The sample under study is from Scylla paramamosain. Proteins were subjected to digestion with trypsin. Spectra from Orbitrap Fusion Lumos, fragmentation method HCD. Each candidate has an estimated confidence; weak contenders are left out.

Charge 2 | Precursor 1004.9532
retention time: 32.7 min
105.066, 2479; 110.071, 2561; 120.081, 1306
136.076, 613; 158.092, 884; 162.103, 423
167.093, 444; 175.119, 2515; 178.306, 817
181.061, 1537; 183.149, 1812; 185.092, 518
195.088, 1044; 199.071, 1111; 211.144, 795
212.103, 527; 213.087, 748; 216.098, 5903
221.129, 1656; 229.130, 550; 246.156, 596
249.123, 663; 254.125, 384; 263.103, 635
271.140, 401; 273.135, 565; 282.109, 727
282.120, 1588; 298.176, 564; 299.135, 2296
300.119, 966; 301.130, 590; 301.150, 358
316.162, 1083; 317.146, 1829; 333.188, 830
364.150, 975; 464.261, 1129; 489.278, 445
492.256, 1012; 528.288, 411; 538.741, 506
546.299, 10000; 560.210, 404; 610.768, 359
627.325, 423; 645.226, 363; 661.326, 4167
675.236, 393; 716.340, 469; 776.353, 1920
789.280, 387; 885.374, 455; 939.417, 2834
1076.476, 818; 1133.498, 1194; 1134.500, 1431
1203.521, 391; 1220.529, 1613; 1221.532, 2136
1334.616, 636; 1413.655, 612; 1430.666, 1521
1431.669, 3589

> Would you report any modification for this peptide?
No, none.

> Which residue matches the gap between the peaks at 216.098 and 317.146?
The gap is 101.048, which matches threonine (T), residue mass 101.048.

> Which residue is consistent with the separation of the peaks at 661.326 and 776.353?
The residue matching the gap of 115.027 is aspartate (D), residue mass 115.027.

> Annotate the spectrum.
175.119 y1 +R | 246.156 y2 +A | 333.188 y3 +S | 489.278 y5 +GV | 546.299 y6 +G | 661.326 y7 +D | 776.353 y8 +D | 939.417 y9 +Y | 1076.476 y10 +H | 538.741 y10²⁺ | 1133.498 y11 +G | 1220.529 y12 +S | 610.768 y12²⁺ | 1430.666 y14 +PL | 216.098 b2 +SQ | 317.146 b3 +T | 158.092 y1-NH3 | 229.130 y2-NH3 | 316.162 y3-NH3 | 528.288 y6-H2O | 199.071 b2-NH3 | 299.135 b3-H2O | 300.119 b3-NH3 | 167.093 int GH-CO | 183.149 int PL-CO | 185.092 int DP-CO | 195.088 int GH | 211.144 int PL | 213.087 int DP | 221.129 int TF-CO | 249.123 int TF | 263.103 int FD | 273.135 int HY-CO | 282.120 int SGH | 298.176 int PLS | 301.130 int HY | 301.150 int GGVS | 364.150 int TFD | 492.256 int PLSGH | 110.071 Imm-H | 120.081 Imm-F | 136.076 Imm-Y | 1134.500 y11 13C | 1221.532 y12 13C

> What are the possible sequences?
* SQTFDPLSGHYDDGGVSAR - 99%